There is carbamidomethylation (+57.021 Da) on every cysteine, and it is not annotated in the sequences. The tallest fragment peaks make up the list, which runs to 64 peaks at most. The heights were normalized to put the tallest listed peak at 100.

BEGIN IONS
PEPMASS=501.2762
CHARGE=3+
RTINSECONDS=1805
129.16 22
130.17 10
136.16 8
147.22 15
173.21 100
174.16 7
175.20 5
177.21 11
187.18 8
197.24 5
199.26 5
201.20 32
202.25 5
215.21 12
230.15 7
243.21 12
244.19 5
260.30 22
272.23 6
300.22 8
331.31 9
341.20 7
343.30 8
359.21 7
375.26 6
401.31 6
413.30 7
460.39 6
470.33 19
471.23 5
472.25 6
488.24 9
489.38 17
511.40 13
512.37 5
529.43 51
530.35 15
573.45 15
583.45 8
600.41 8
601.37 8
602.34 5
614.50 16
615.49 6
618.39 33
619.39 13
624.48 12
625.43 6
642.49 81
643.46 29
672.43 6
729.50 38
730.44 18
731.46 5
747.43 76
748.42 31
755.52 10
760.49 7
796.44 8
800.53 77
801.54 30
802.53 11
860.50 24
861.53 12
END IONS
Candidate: KTIGEILEENDLK - confident
Modifications: none
Chemical formula: C65H112N16O24
Monoisotopic mass: 1500.8035 Da
Precursor error: +2.1 ppm
Intensity explained: 48%
Backbone bonds with an ion: 10 of 12
Protein: Small ribosomal subunit protein uS15 (rps15, A9A4V0)
Taxon: Nitrosopumilus maritimus
Measured neutral mass: 1500.807 Da
Order not fixed by the main ion series: K1-T2, G4-E5
Fragment annotation: 129.16 -> y1-H2O, 147.22 -> y1, 230.15 -> b2, 243.21 -> y2-NH3, 260.30 -> y2, 343.30 -> b3, 375.26 -> y3, 489.38 -> y4, 511.40 -> b5-H2O, 529.43 -> b5, 530.35 -> b5 13C, 600.41 -> y5-H2O, 601.37 -> y5-NH3, 618.39 -> y5, 619.39 -> y5 13C, 624.48 -> b6-H2O, 642.49 -> b6, 643.46 -> b6 13C, 747.43 -> y6, 748.42 -> y6 13C, 755.52 -> b7, 860.50 -> y7, 861.53 -> y7 13C

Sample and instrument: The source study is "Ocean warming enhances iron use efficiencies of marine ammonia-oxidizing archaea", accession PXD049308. The sample comes from Nitrosopumilus maritimus SCM1. Recorded for this sample: strain: SCM1; material: whole cells; medium: trace metal clean medium with 1 mM ammonia. Digestion protease: trypsin. What were the spectra measured on? Orbitrap Fusion. Fragments were measured at unit resolution, so match them within 0.5 m/z.